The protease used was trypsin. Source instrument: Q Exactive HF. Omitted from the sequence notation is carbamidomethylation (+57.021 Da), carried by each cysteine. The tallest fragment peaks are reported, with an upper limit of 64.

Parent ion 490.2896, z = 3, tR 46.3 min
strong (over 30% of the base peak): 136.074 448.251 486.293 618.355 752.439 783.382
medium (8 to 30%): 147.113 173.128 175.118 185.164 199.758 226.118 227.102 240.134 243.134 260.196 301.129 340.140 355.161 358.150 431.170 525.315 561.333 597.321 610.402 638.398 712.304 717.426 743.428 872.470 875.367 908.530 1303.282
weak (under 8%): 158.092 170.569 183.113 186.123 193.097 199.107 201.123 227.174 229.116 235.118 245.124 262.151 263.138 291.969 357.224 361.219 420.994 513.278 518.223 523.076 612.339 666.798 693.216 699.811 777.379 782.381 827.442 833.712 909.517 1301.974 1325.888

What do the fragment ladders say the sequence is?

The precursor m/z of 490.2896 at charge 3+ translates to a neutral mass of 1467.847 Da.

Here is the y series, read from the C-terminus and starting from water plus a proton (19.018):
y1 175.118: +156.100 = R
y2 262.151: +87.033 = S
y3 361.219: +99.068 = V
y4 448.251: +87.032 = S
y5 561.333: +113.082 = L/I
y6 618.355: +57.022 = G
y7 717.426: +99.071 = V
Delta (MH+ - last y): 751.43 = a gap, left open

b ladder (N-terminus first), start = proton (1.007):
b2 201.123: +200.116 = a gap that fits L/I + S, or T + V (order open)
b3 357.224: +156.101 = R
b5 525.315: +168.091 = a gap that fits A + P (order open)
b6 638.398: +113.083 = L/I
b7 752.439: +114.041 = N
b? 908.530: +156.091 = a gap that fits R, or G + V (order open)

Reading, N- to C-terminus: [200.116 Da]R[168.091 Da]LNVGLSVSR (unresolved stretches are given as masses). Each L may be isoleucine.

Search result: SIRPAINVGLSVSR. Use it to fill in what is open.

SI accounts for the 200.116 gap (calc. 200.116).
PA accounts for the 168.091 gap (calc. 168.090).
Peptide mass: 1467.852 Da (calculated).

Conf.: near certain
Explained peaks: y6 (618.36), b7 (752.44), y4 (448.25), b6 (638.40), b9 (908.53), b5 (525.32), y1 (175.12), y7 (717.43), a2 (173.13), y5 (561.33), a6 (610.40), y3 (361.22), b2 (201.12), y1-NH3 (158.09), b3 (357.22), y2-NH3 (245.12), y2 (262.15), b2-H2O (183.11)